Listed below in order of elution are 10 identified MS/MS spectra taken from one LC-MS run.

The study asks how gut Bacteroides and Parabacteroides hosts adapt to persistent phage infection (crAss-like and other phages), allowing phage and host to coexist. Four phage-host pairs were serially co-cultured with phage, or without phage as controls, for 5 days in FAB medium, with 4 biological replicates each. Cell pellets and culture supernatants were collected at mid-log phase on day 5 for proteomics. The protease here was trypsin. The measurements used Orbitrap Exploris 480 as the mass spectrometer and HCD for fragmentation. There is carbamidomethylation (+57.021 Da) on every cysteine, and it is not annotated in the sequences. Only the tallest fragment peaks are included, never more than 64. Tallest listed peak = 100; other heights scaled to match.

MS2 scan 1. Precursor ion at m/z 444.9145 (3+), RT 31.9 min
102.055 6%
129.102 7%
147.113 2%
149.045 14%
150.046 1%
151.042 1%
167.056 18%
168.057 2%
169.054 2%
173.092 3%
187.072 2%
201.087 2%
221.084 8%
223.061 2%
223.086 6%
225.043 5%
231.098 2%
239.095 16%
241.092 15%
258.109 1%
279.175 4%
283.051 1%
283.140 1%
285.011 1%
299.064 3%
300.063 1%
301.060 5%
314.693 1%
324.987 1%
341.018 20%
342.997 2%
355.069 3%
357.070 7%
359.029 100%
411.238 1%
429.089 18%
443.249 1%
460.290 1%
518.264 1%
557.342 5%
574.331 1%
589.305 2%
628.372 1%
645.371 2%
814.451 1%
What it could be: {"KLM(ox)EAVANQGKK": 0.90}
Fragment ions: 147.113 -> y1; 460.290 -> y4; 574.331 -> y5; 645.371 -> y6; 518.264 -> b4; 589.305 -> b5; 129.102 -> y1-H2O; 102.055 -> imm. E

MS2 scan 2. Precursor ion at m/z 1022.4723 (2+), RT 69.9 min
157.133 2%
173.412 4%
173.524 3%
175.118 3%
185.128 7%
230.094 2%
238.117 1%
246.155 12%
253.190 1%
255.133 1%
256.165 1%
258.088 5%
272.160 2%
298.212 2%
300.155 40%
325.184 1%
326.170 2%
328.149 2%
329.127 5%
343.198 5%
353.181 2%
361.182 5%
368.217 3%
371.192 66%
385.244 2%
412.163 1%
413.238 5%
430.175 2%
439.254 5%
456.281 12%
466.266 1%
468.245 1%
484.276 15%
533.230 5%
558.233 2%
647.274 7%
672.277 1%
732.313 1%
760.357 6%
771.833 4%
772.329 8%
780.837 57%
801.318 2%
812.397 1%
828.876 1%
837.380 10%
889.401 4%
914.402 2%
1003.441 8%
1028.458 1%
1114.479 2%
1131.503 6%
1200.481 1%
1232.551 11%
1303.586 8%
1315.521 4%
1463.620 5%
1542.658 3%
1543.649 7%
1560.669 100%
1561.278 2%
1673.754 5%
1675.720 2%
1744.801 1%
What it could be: {"ADIALPCATQNELNGDDAR": 0.99}
Fragment ions: 175.118 -> y1; 246.155 -> y2; 361.182 -> y3; 533.230 -> y5; 647.274 -> y6; 760.357 -> y7; 889.401 -> y8; 1003.441 -> y9; 1131.503 -> y10; 1232.551 -> y11; 1303.586 -> y12; 1463.620 -> y13; 732.313 -> y13++; 1560.669 -> y14; 780.837 -> y14++; 1673.754 -> y15; 837.380 -> y15++; 1744.801 -> y16; 300.155 -> b3; 371.192 -> b4; 484.276 -> b5; 812.397 -> b8; 1114.479 -> y10-NH3; 1542.658 -> y14-H2O; 1543.649 -> y14-NH3; 771.833 -> y14-H2O++; 772.329 -> y14-NH3++; 353.181 -> b4-H2O; 466.266 -> b5-H2O; 272.160 -> a3; 343.198 -> a4; 456.281 -> a5; 157.133 -> IA-CO internal; 185.128 -> IA internal; 230.094 -> PC-CO internal; 258.088 -> PC internal; 298.212 -> IAL internal; 329.127 -> PCA internal; 413.238 -> DIAL internal; 430.175 -> PCAT internal; 558.233 -> PCATQ internal; 672.277 -> PCATQN internal

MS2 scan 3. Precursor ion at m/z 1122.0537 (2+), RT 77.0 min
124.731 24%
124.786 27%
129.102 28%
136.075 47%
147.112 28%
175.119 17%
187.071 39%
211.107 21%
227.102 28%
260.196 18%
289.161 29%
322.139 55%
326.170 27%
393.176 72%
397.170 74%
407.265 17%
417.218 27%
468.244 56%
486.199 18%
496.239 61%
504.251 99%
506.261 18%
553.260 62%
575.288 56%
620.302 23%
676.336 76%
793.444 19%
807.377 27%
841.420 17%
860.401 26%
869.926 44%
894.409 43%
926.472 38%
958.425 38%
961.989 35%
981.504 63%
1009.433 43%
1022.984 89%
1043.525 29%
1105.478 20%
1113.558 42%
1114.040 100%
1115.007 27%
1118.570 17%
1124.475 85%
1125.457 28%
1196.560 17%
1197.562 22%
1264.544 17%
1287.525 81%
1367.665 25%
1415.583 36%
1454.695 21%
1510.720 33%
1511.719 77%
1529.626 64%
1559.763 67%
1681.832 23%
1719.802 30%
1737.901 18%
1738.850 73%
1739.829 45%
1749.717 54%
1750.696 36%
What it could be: {"SAYALGGLGSGICQDKEEFLK": 0.90}
Fragment ions: 147.112 -> y1; 260.196 -> y2; 407.265 -> y3; 793.444 -> y6; 1196.560 -> y9; 1510.720 -> y13; 322.139 -> b3; 393.176 -> b4; 506.261 -> b5; 620.302 -> b7; 129.102 -> y1-H2O; 136.075 -> imm. Y; 1197.562 -> y9 isotope
Probable second peptide in the scan: EAPEVCPACLHPQAYFEVK (2+, m/z 1123.03): 981.504 -> y8; 1264.544 -> b11; 1559.763 -> y13; 1719.802 -> y14

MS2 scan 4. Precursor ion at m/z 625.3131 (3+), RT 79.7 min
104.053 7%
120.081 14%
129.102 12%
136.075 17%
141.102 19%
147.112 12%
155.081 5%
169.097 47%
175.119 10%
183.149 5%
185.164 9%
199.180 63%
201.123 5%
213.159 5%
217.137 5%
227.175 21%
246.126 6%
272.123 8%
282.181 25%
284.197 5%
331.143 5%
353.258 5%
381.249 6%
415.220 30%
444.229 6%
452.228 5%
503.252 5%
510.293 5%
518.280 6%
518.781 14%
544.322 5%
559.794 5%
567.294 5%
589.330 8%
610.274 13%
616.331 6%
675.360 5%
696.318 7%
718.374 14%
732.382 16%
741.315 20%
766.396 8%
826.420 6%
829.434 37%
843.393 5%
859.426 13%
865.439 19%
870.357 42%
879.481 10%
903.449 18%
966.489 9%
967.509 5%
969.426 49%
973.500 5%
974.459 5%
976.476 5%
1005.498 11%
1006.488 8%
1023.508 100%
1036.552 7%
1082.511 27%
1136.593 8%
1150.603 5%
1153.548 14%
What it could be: {"CIGILTSGGDAPGMNAAIR": 0.99}
Fragment ions: 175.119 -> y1; 544.322 -> y5; 675.360 -> y6; 732.382 -> y7; 829.434 -> y8; 415.220 -> y8++; 331.143 -> b3; 444.229 -> b4; 859.426 -> b9; 974.459 -> b10; 246.126 -> a2; 104.053 -> imm. M
Probable second peptide in the scan: IIGTFEEITAR (2+, m/z 625.34): 227.175 -> b2; 284.197 -> b3; 589.330 -> y5; 718.374 -> y6; 865.439 -> y7; 966.489 -> y8; 1023.508 -> y9; 1136.593 -> y10

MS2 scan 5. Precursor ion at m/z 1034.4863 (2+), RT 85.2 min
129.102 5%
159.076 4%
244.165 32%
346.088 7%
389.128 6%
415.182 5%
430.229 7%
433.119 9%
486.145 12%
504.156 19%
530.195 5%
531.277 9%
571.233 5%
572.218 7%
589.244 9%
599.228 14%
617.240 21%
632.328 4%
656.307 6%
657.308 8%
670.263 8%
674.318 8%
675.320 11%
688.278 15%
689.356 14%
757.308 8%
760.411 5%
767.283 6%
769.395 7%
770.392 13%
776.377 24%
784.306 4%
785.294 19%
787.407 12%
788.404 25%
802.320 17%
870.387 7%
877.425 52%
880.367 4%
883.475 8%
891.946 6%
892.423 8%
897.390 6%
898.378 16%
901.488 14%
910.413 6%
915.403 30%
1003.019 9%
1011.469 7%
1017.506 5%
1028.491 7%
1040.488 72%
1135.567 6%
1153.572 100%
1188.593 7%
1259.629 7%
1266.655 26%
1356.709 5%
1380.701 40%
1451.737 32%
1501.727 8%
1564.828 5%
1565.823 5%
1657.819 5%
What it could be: {"ASDDDLANILYTSGTTGEPK": 0.99}
Fragment ions: 244.165 -> y2; 430.229 -> y4; 531.277 -> y5; 632.328 -> y6; 776.377 -> y8; 877.425 -> y9; 1040.488 -> y10; 1153.572 -> y11; 1266.655 -> y12; 1380.701 -> y13; 1451.737 -> y14; 1564.828 -> y15; 159.076 -> b2; 389.128 -> b4; 504.156 -> b5; 617.240 -> b6; 688.278 -> b7; 802.320 -> b8; 915.403 -> b9; 1028.491 -> b10; 129.102 -> y1-H2O; 1135.567 -> y11-H2O; 486.145 -> b5-H2O; 599.228 -> b6-H2O; 670.263 -> b7-H2O; 784.306 -> b8-H2O; 785.294 -> b8-NH3; 897.390 -> b9-H2O; 898.378 -> b9-NH3; 1011.469 -> b10-NH3; 589.244 -> a6; 346.088 -> DDD internal; 415.182 -> DDLA internal; 433.119 -> SDDD internal; 1565.823 -> y15 isotope

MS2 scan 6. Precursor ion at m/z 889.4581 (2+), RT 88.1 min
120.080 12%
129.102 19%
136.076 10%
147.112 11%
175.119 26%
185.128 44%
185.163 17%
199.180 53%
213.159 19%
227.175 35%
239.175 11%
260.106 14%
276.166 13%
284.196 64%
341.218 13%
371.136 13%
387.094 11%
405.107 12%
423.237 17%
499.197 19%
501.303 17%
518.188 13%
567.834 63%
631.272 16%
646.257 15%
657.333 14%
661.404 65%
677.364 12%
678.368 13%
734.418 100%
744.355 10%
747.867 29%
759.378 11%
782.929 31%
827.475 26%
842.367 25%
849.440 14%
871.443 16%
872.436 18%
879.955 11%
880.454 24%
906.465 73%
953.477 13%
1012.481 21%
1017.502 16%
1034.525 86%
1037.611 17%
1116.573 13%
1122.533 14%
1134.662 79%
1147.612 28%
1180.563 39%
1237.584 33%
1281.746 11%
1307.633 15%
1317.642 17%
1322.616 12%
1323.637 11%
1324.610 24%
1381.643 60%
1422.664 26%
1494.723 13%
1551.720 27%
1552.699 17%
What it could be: {"IAVIGSGPAGLSFAGDM(ox)AK": 0.99}
Fragment ions: 147.112 -> y1; 842.367 -> y8; 1012.481 -> y10; 1180.563 -> y12; 1237.584 -> y13; 1324.610 -> y14; 1381.643 -> y15; 1494.723 -> y16; 747.867 -> y16++; 185.128 -> b2; 284.196 -> b3; 129.102 -> y1-H2O; 1116.573 -> y12-CH4SO; 1317.642 -> y15-CH4SO; 880.454 -> prec-H2O++; 341.218 -> AVIG internal; 120.080 -> imm. F
Probable second peptide in the scan: LIEDCIQGDPTLFTR (2+, m/z 889.45): 175.119 -> y1; 227.175 -> b2; 276.166 -> y2; 423.237 -> y3; 631.272 -> b5; 734.418 -> y6; 744.355 -> b6; 849.440 -> y7; 906.465 -> y8; 1034.525 -> y9; 1147.612 -> y10; 1307.633 -> y11; 1422.664 -> y12

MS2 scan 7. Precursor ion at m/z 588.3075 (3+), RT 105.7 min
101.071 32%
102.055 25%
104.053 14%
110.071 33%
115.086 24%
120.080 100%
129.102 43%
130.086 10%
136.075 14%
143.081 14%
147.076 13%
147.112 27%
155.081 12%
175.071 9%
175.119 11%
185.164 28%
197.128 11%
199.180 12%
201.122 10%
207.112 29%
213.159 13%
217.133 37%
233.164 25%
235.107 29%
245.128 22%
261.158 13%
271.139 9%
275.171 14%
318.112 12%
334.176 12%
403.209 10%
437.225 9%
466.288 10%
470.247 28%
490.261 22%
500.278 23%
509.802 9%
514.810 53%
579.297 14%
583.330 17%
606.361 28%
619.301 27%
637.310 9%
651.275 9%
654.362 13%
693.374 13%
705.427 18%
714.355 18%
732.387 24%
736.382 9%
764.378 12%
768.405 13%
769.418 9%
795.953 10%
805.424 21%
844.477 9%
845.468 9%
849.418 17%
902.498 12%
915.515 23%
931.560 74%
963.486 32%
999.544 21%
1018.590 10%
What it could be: {"SFVMADIPGIIEGASAGK": 0.99}
Fragment ions: 147.112 -> y1; 275.171 -> y3; 490.261 -> y6; 619.301 -> y7; 732.387 -> y8; 845.468 -> y9; 902.498 -> y10; 999.544 -> y11; 500.278 -> y11++; 235.107 -> b2; 334.176 -> b3; 651.275 -> b6; 129.102 -> y1-H2O; 130.086 -> y1-NH3; 207.112 -> a2; 318.112 -> MAD internal; 102.055 -> imm. E; 104.053 -> imm. M; 120.080 -> imm. F
Probable second peptide in the scan: AAQLLNDLHVPFEMNALSAHR (4+, m/z 587.55): 143.081 -> b2; 175.119 -> y1; 271.139 -> b3; 470.247 -> y4; 583.330 -> y5; 654.362 -> y6; 768.405 -> y7

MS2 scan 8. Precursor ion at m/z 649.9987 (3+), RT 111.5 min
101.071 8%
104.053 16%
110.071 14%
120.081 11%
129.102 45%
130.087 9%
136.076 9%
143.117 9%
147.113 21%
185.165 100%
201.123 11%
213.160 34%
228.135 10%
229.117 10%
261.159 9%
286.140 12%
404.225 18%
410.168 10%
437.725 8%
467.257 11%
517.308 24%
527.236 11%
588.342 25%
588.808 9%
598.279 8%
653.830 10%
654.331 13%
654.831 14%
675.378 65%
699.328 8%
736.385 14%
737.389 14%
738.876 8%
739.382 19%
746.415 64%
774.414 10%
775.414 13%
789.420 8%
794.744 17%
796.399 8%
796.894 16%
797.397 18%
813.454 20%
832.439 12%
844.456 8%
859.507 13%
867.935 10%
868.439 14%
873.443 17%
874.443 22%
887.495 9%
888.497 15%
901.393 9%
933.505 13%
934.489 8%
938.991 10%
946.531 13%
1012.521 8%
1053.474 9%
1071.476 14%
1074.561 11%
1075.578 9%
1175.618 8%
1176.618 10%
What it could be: {"DGPSAGITMATSLASALTQR": 0.99}
Fragment ions: 404.225 -> y3; 517.308 -> y4; 588.342 -> y5; 675.378 -> y6; 746.415 -> y7; 859.507 -> y8; 946.531 -> y9; 598.279 -> b7; 699.328 -> b8; 410.168 -> b5-H2O; 1071.476 -> b12-H2O; 101.071 -> imm. Q; 104.053 -> imm. M

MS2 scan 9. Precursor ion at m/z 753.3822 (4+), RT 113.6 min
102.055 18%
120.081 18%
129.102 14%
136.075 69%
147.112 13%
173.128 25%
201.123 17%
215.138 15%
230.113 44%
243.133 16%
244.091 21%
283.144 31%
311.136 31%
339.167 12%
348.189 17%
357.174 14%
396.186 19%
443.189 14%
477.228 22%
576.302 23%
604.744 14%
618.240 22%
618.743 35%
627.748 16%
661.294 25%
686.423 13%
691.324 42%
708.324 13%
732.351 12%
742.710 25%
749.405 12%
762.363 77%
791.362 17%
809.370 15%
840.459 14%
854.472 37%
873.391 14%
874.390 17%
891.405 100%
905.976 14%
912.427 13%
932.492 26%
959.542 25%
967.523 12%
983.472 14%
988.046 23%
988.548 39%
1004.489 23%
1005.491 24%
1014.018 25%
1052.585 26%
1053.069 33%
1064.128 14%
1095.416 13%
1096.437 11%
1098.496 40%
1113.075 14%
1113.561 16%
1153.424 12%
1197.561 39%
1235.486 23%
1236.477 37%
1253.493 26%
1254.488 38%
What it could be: {"ENIITTNPTTDMEAVSQILQEHRIEK": 0.90}
Source protein: Inosine-5'-monophosphate dehydrogenase (guaB, A0A139LT80)
Residues: 160-185
Protein's organism: Bacteroides intestinalis
Fragment ions: 147.112 -> y1; 1052.585 -> y8; 840.459 -> y14++; 905.976 -> y15++; 1014.018 -> y17++; 1113.075 -> y19++; 244.091 -> b2; 357.174 -> b3; 129.102 -> y1-H2O; 1005.491 -> y17-NH3++; 339.167 -> b3-H2O; 102.055 -> a1
Probable second peptide in the scan: YDTMHGQFDGTIEADVENSK (3+, m/z 753.00): 348.189 -> y3; 477.228 -> y4; 576.302 -> y5; 691.324 -> y6; 762.363 -> y7; 891.405 -> y8; 1004.489 -> y9; 1095.416 -> b9; 1253.493 -> b11

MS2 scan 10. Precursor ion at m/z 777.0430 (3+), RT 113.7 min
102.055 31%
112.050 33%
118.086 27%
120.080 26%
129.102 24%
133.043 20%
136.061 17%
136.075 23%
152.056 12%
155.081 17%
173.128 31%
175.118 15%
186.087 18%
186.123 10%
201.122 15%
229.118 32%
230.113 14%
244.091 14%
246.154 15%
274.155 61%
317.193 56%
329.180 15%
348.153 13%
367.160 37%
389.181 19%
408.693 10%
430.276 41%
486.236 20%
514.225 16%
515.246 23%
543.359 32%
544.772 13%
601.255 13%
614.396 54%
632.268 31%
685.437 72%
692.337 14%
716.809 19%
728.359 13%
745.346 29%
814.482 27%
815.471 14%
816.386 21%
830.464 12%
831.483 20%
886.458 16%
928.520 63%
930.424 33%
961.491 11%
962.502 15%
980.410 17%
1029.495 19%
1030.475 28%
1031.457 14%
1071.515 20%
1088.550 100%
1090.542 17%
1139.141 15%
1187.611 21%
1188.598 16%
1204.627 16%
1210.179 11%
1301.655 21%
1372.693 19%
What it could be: {"(pyro)-QTPGFSGADIANVCNEAALIAAR": 0.99}
Fragment ions: 175.118 -> y1; 246.154 -> y2; 317.193 -> y3; 430.276 -> y4; 543.359 -> y5; 614.396 -> y6; 685.437 -> y7; 814.482 -> y8; 928.520 -> y9; 1088.550 -> y10; 544.772 -> y10++; 1187.611 -> y11; 1301.655 -> y12; 1372.693 -> y13; 367.160 -> b4; 514.225 -> b5; 601.255 -> b6; 1071.515 -> y10-NH3; 486.236 -> a5; 155.081 -> PG internal; 186.087 -> AN internal; 201.122 -> DI-CO internal; 229.118 -> DI internal; 244.091 -> NE internal; 389.181 -> PGFS internal; 102.055 -> imm. E; 120.080 -> imm. F; 133.043 -> imm. C(cam)